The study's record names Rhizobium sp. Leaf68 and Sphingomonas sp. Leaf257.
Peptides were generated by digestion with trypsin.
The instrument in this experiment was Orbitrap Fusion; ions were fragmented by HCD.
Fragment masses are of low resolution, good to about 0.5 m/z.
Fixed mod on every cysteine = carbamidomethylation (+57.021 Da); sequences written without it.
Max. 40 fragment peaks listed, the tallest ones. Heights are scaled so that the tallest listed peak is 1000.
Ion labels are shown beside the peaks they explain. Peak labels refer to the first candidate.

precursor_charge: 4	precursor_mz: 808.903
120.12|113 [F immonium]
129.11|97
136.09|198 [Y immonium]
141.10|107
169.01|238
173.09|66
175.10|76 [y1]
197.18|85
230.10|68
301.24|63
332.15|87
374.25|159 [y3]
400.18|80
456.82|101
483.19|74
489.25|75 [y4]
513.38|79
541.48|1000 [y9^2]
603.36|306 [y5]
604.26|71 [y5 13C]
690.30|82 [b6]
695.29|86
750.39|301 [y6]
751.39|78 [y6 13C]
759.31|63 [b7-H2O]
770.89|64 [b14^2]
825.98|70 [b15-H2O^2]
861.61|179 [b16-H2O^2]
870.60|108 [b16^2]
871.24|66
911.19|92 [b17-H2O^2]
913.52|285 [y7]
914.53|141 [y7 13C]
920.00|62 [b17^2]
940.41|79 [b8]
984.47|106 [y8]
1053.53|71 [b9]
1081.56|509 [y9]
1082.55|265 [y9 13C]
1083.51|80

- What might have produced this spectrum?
  MKETAESYLGETVTQAVITVPAYFNDAQR
Chance of being right: 99%

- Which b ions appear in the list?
  b6, b8, b9, b14, b16 and b17.

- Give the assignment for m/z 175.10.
  Peak m/z 175.10 -> y1: the last residue (R), charge 1+.

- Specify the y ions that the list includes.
  y1, y3, y4, y5, y6, y7, y8 and y9.

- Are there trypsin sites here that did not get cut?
  Missed cleavages: 1; C-terminal to K2.